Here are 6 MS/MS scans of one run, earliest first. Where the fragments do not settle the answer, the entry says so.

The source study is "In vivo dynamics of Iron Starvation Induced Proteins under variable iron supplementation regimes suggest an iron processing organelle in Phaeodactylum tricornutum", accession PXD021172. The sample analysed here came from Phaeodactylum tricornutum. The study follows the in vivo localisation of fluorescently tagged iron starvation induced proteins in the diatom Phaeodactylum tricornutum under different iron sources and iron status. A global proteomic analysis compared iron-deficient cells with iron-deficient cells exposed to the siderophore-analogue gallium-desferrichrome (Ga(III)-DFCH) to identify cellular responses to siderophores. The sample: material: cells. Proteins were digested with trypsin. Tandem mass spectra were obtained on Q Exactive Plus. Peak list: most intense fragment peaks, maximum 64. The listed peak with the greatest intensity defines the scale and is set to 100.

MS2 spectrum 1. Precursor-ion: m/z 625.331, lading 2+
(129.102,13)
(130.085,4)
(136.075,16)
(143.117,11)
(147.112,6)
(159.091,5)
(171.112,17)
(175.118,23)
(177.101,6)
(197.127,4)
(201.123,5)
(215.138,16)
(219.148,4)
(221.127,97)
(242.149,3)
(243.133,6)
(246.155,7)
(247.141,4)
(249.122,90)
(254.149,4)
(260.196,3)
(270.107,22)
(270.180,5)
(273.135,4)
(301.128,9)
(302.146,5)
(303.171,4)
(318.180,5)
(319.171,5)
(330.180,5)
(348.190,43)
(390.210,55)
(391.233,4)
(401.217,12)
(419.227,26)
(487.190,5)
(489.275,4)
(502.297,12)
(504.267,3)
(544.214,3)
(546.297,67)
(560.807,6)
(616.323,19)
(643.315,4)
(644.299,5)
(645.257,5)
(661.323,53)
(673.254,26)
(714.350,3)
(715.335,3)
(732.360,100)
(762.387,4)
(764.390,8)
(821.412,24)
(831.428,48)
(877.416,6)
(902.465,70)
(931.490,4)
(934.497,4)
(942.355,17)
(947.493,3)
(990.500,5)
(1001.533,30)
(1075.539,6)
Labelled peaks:
y1 +R 175.118
y3 +GS 319.171
y5 +GI 489.275
y6 +G 546.297
y7 +N[Deamidated] 661.323
y8 +A 732.360
y9 +V 831.428
y10 +A 902.465
y11 +V 1001.533
b2 +TF 249.122
b3 +V 348.190
b4 +A 419.227
b10 931.490
b12 +GS 1075.539
y3-NH3 302.146
y7-H2O 643.315
y7-NH3 644.299
y8-H2O 714.350
y8-NH3 715.335
b3-H2O 330.180
b4-H2O 401.217
a2 221.127
a4 391.233
precursor-H2O++ 616.323
internal-VA-CO 143.117
internal-VA 171.112
internal-FV-CO 219.148
internal-AVA 242.149
internal-FV 247.141
internal-VAV 270.180
internal-FVA 318.180
Suggested sequence: TFVAVAN[Deamidated]GGIGSR, 0.99

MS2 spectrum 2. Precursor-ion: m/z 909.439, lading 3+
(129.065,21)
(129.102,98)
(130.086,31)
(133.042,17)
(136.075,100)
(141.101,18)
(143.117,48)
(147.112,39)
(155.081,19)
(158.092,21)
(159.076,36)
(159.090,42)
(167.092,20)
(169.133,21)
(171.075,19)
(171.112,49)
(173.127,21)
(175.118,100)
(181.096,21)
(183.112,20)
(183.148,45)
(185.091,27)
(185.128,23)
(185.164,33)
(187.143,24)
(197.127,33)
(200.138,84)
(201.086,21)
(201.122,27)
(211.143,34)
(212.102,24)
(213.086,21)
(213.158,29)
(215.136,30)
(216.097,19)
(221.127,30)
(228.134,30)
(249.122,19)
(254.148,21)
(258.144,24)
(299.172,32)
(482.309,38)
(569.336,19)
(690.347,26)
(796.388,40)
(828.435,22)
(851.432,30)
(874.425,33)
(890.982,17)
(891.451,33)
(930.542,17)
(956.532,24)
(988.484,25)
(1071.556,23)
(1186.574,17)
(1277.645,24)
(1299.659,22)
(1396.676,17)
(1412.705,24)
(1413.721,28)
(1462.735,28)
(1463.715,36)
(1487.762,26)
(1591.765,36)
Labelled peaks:
y1 +R 175.118
y4 +PPL 482.309
y5 +S 569.336
y7 +C[Carbamidomethyl]V 828.435
y8 +K 956.532
y9 +D 1071.556
y10 +D 1186.574
y11 +L 1299.659
y12 +Y 1462.735
b2 +VA 171.112
b3 +S 258.144
y1-NH3 158.092
a2 143.117
internal-GLG 228.134
internal-GLGA 299.172
imm. C(cam) 133.042
imm. Y 136.075
Suggested sequence: VASDGLGAAFC[Carbamidomethyl]DVYLDDKC[Carbamidomethyl]VSPPLR as its M+1 isotope, 0.90

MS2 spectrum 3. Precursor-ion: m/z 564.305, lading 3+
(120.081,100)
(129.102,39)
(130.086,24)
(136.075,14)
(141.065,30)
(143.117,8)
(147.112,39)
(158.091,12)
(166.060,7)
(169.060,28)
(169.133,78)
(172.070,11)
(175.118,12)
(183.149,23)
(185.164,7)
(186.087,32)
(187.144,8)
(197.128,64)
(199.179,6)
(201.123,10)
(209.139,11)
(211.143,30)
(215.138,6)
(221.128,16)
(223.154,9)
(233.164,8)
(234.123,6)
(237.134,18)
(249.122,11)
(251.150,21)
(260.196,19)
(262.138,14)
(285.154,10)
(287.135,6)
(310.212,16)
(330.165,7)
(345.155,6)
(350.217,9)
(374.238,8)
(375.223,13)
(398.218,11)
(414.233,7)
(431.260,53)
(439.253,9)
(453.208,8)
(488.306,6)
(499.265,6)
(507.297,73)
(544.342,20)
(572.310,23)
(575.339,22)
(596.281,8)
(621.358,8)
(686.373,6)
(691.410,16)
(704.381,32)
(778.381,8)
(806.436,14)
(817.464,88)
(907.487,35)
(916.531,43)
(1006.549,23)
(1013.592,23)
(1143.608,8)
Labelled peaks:
y1 +K 147.112
y2 +L 260.196
y3 +N 374.238
y4 +G 431.260
y5 +I 544.342
y6 +F 691.410
y7 +D 806.436
y8 +T 907.487
y9 +V 1006.549
y10 +H 1143.608
y10++ 572.310
b2 +AN 186.087
b3 +T 287.135
y1-H2O 129.102
y1-NH3 130.086
y4-NH3 414.233
b2-NH3 169.060
a2 158.091
internal-IGN 285.154
internal-LHV 350.217
internal-FLH 398.218
internal-HVTD 453.208
internal-TFLH 499.265
imm. F 120.081
Suggested sequence: ANTFLHVTDFIGNLK as its M+1 isotope, 0.99

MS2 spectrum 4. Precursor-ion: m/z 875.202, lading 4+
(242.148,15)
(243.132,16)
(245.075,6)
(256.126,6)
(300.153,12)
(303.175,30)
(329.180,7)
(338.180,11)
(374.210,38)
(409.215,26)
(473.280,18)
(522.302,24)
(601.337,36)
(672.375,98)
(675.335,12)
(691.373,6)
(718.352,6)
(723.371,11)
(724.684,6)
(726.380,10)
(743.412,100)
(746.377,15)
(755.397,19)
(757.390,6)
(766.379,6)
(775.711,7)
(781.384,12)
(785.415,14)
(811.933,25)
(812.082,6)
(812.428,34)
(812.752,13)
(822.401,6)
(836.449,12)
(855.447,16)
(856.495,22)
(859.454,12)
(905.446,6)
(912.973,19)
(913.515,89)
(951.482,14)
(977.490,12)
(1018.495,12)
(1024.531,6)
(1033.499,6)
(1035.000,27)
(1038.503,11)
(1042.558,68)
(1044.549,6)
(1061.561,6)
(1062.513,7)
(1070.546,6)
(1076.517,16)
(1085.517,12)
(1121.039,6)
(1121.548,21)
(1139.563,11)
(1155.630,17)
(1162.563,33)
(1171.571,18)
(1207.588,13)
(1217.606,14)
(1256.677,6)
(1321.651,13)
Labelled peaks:
y3 +GAR 303.175
y4 +A 374.210
y5 +V 473.280
y6 +Q 601.337
y7 +A 672.375
y8 +A 743.412
y9 +L 856.495
y10 +G 913.515
y11 +E 1042.558
y12 +L 1155.630
y13 +T 1256.677
b3 +LSH 338.180
b4 +A 409.215
b5 +I 522.302
b7 +SN 723.371
b8 +L 836.449
b9 +D 951.482
b10 +S 1038.503
b11 +T 1139.563
b14++ +KIE 755.397
b15++ +I 811.933
b16++ +S 855.447
b17++ +D 912.973
b18++ +E 977.490
b19++ +D 1035.000
b20++ +T 1085.517
b21++ +A 1121.039
b22++ +T 1171.571
b22+++ 781.384
y8-NH3 726.380
y11-H2O 1024.531
b11-H2O 1121.548
b14-H2O++ 746.377
b20-H2O++ 1076.517
b22-H2O++ 1162.563
internal-GLA 242.148
internal-IE 243.132
internal-DE 245.075
internal-LEG 300.153
b15++ M+1 812.428
Suggested sequence: LSHAISNLDSTKIEISDEDTATLEGLAAQVAGAR as its M+1 isotope, 0.99

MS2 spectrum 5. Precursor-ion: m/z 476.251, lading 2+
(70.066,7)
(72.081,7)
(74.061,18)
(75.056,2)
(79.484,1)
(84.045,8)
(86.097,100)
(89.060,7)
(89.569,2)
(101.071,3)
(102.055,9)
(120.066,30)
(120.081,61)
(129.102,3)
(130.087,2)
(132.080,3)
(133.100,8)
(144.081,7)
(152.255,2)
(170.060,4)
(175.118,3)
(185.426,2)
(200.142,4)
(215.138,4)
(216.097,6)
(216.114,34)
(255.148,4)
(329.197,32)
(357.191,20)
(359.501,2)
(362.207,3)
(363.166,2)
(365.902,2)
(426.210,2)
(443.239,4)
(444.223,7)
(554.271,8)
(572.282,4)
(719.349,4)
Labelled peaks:
y1 +T 120.066
b2 +[Carbamidomethyl]-WL 357.191
b3 +S 444.223
b4 +Q 572.282
b5 +F 719.349
y1-H2O 102.055
y2-H2O 215.138
y3-H2O 362.207
b3-H2O 426.210
b4-H2O 554.271
a1 216.114
a2 329.197
internal-SQ 216.097
internal-SQF 363.166
imm. T 74.061
imm. Q-NH3 84.045
imm. L/I 86.097
imm. Q 101.071
imm. F 120.081
Suggested sequence: [Carbamidomethyl]-WLSQFLT, 0.70 or none of these, 0.30

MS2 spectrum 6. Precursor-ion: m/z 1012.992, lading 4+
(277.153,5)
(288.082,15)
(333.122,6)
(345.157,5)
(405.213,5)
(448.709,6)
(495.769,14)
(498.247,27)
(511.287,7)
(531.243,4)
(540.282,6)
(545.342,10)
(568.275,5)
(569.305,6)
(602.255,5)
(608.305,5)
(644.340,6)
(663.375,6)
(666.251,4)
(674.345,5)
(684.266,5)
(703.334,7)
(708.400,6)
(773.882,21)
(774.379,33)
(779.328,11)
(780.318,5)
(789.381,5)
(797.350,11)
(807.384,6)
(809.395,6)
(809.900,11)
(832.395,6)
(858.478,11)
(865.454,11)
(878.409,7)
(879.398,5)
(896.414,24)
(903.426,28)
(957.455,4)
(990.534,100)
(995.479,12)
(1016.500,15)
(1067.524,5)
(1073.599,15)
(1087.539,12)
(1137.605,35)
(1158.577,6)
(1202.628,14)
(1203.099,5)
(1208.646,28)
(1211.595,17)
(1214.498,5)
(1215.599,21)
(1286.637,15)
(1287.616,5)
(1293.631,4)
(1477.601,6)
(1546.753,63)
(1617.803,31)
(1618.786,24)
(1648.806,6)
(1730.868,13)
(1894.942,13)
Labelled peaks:
y5 545.342
y6 +Y 708.400
y9 +PNA 990.534
y9++ 495.769
y10 +F 1137.605
y10++ 569.305
y11 +A 1208.646
b3 +AC[Carbamidomethyl]I 345.157
b6 +DAA 602.255
internal-AYGL 405.213
internal-PLYAY 608.305
Suggested sequence: AC[Carbamidomethyl]IDAAGGTPLYAYSIDKLEEAADAC[Carbamidomethyl]LAFPNAYGLTVR as its M+1 isotope, 0.60 or none of these, 0.40